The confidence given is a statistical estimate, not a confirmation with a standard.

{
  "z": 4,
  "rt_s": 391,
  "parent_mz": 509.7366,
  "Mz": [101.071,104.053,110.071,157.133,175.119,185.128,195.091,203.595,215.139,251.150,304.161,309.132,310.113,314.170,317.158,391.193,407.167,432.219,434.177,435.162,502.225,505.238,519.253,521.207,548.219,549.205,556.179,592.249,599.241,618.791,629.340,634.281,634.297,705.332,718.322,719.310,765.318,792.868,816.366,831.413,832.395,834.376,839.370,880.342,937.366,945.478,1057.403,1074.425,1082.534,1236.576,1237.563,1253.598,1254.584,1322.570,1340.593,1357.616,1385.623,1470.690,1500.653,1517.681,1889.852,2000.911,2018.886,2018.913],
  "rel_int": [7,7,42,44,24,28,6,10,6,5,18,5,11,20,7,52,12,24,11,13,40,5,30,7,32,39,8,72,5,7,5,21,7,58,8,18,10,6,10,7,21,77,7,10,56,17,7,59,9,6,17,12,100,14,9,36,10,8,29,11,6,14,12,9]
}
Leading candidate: QEGHNLGLLHGDMDQSER (prob. 0.99)
PTMs: none; Error: -0.2 ppm; Bonds covered: 12 of 17; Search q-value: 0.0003; Measured neutral mass: 2034.917 Da
Assigned peaks:
101.071 a1
104.053 imm. M
110.071 imm. H
175.119 y1
251.150 int. LH
304.161 y2
309.132 y5-NH3++
310.113 int. HGD
391.193 y3
434.177 b4-H2O
435.162 b4-NH3
502.225 y4-NH3
505.238 precursor-H2O++++
519.253 y4
548.219 b5-H2O
549.205 b5-NH3
634.281 y5
718.322 b7-H2O
719.310 b7-NH3
765.318 y6
792.868 y14++
831.413 b8-H2O
832.395 b8-NH3
880.342 y7
937.366 y8
945.478 b9-NH3
1057.403 y9-NH3
1074.425 y9
1082.534 b10-NH3
1253.598 b12-H2O
1254.584 b12-NH3
1340.593 y12-NH3
1357.616 y12
1385.623 b13-NH3
1470.690 y13
1500.653 b14-NH3
1517.681 b14
1889.852 y17-H2O

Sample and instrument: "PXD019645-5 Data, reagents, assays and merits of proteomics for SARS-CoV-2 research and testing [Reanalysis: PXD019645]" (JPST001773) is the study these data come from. Digestion protease: trypsin. Spectra were acquired on Orbitrap Fusion Lumos.